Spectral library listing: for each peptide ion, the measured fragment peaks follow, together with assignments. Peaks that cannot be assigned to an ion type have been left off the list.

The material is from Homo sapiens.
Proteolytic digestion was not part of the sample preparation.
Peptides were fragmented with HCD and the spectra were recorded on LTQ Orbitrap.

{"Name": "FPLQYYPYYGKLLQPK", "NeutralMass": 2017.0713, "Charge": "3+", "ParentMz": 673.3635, "data": [[136.075, 1000, "immonium Y"], [129.102, 777, "y(1)-18"], [120.080, 620, "immonium F"], [244.164, 544, "y(2)"], [1206.684, 404, "y(10)"], [812.395, 355, "b(6)"], [783.506, 307, "y(7)"], [183.148, 298, "int. PL-28"], [339.201, 285, "int. PLQ"], [603.845, 280, "y(10)^2"], [946.574, 258, "y(8)"], [242.149, 241, "int. LQ"], [598.390, 198, "y(5)"], [245.127, 194, "b(2)"], [217.133, 188, "a(2)"], [186.123, 160, "int. GK"], [233.128, 160, "int. YP-28"], [211.143, 149, "int. PL"], [226.154, 144, "y(2)-18"], [649.331, 137, "b(5)"], [665.327, 137, "int. PLQYY"], [405.211, 132, "int. LQY"], [485.306, 125, "y(4)"], [292.128, 120, "int. QY"], [685.377, 112, "y(11)^2"], [261.123, 111, "int. YP"], [624.338, 104, "y(15)^3"], [355.195, 95, "y(3)-17"], [822.427, 94, "y(13)-17^2"], [455.191, 92, "int. QYY"], [486.272, 89, "b(4)"], [1109.635, 87, "y(9)"], [766.911, 84, "y(12)^2"], [502.264, 83, "int. PLQY"], [264.133, 74, "int. QY-28"], [473.787, 71, "y(8)^2"], [147.112, 71, "y(1)"]]}
Estimated probability: 0.99